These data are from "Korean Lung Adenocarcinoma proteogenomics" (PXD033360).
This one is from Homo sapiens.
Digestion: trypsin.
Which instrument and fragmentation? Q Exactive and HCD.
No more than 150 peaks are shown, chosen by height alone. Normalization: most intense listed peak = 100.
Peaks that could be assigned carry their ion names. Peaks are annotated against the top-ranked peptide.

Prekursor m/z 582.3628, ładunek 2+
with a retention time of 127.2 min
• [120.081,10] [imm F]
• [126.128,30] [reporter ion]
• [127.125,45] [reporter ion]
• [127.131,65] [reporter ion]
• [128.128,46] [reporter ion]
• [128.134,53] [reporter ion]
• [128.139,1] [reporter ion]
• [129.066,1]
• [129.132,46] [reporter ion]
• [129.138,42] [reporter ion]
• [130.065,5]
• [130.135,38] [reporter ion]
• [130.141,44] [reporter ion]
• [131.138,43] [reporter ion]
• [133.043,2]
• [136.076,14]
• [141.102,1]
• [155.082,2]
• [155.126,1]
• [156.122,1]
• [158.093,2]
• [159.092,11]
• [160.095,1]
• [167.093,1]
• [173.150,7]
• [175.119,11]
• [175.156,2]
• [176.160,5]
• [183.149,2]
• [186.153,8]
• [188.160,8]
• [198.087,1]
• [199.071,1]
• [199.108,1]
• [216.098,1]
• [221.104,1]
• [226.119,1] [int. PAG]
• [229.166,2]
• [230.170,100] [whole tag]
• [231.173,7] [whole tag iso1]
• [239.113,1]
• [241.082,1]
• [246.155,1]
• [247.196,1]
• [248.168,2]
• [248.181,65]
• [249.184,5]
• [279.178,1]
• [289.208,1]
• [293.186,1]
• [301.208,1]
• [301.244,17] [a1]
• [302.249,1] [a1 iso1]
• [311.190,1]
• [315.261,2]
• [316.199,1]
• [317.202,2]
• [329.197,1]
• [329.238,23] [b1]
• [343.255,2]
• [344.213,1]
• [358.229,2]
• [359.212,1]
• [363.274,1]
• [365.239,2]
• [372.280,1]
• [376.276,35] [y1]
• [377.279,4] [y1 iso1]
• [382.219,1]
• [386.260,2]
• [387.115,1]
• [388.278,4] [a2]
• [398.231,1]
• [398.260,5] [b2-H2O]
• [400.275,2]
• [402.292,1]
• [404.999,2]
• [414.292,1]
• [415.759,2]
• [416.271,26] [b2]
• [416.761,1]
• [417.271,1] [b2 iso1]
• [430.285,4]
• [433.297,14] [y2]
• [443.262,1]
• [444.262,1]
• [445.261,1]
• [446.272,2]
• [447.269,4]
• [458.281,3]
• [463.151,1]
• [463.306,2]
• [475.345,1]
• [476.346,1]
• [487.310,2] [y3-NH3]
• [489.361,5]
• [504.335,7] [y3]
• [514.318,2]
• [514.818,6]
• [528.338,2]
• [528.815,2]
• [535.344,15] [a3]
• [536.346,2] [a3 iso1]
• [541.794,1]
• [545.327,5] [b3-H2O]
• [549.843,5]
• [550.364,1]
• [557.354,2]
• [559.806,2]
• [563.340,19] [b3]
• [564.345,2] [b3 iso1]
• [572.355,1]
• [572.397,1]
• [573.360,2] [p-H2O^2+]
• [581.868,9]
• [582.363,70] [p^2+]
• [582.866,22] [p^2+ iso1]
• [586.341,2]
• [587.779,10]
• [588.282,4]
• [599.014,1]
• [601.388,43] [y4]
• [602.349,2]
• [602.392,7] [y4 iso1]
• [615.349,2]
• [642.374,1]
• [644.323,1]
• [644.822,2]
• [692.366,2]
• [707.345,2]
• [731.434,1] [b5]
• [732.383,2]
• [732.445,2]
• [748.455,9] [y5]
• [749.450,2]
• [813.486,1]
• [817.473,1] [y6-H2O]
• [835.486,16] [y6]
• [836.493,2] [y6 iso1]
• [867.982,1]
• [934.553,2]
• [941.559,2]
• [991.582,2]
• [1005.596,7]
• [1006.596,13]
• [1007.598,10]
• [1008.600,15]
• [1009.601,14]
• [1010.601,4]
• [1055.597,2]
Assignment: [+229.1629]-VSFPAGK[+229.1629]
Est. probability: 99%
Modified residues: a TMT 6/10/11-plex tag on the N-terminus and a TMT 6/10/11-plex tag on K7
Formula: C49[13C]8H92N10[15N]2O13
Monoisotopic mass: 1162.7116 Da
Explained intensity: 71%
Backbone bonds with an ion: 6 of 6
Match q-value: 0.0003
From protein: Putative phospholipase B-like 2 (PLBD2, Q8NHP8)
Species: Homo sapiens
Observed mass: 1162.711 Da
Order not fixed by the main ion series: none